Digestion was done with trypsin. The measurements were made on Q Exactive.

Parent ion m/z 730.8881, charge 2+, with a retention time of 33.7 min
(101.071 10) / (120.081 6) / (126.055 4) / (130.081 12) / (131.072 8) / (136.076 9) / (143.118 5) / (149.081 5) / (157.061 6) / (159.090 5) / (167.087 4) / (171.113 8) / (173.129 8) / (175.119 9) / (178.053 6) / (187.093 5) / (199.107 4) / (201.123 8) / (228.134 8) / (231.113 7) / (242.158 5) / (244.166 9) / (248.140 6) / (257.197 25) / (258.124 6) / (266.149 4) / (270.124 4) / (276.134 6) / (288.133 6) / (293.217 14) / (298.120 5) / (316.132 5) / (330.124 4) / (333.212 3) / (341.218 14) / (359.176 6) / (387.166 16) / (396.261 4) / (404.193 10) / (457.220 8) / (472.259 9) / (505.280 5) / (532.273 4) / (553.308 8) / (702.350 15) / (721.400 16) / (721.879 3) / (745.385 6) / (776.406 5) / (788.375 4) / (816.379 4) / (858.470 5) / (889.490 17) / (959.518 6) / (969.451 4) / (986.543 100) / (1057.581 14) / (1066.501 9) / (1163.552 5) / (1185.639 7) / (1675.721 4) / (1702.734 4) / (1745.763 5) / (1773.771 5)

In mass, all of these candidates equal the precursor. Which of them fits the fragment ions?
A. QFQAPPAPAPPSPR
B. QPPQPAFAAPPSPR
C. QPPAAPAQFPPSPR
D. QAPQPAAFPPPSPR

Answer: A
For the b and y ions, the match counts are 9 for A, 2 for B, 2 for C and 2 for D.

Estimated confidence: 0.99
Assigned peaks: a1 (101.071), imm(F) (120.081), y1 (175.119), a2 (248.140), b2-H2O (258.124), internal APP (266.149), b2 (276.134), b3-NH3 (387.166), b3 (404.193), b4-H2O (457.220), y5 (553.308), y7 (721.400), p-H2O++ (721.879), y9 (889.490), y10 (986.543), y11 (1057.581), y12 (1185.639)